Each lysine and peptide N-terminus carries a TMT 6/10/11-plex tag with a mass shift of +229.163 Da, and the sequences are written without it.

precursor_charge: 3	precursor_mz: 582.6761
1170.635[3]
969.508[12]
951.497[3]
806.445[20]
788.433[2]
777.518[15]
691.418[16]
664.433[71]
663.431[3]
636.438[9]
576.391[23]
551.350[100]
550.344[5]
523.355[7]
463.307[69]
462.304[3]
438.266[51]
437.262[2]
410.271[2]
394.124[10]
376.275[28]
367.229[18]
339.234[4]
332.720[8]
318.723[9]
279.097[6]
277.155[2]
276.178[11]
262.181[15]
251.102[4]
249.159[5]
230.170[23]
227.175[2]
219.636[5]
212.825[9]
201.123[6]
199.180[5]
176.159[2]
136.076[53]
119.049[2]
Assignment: HALIIYDDLSK, 99%
PTMs: only the fixed ones | Elemental formula: C75[13C]8H134N16[15N]2O22 | Monoisotopic mass: 1745.0129 Da | Precursor mass error: -3.7 ppm | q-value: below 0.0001 | Order taken from the database: none
Explained peaks: 551.350 -> b3 | 664.433 -> b4 | 463.307 -> y2 | 136.076 -> imm. Y | 438.266 -> b2 | 376.275 -> y1 | 230.170 -> tag ion | 576.391 -> y3 | 806.445 -> y5 | 367.229 -> b1 | 691.418 -> y4 | 777.518 -> b5 | 969.508 -> y6 | 276.178 -> b3^2 | 394.124 -> int(YDD) | 636.438 -> a4 | 332.720 -> b4^2 | 523.355 -> a3 | 279.097 -> int(YD) | 201.123 -> int(LS) | 219.636 -> b2^2 | 249.159 -> int(IY-28) | 199.180 -> int(LI-28) | 251.102 -> int(YD-28) | 339.234 -> a1 | 1170.635 -> b8 | 951.497 -> y6-18 | 788.433 -> y5-18 | 410.271 -> a2 | 227.175 -> int(LI) | 277.155 -> int(IY)

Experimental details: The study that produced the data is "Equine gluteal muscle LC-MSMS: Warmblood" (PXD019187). The sample comes from Equus caballus. Recorded for this sample: strain: Warmblood; material: gluteus medius muscle; mixed groups: myofibrillar myopathy and control horses in one TMT10 set; extract: RIPA buffer protein extract, tryptic peptides. The proteins were cleaved with trypsin. Run on Q Exactive HF.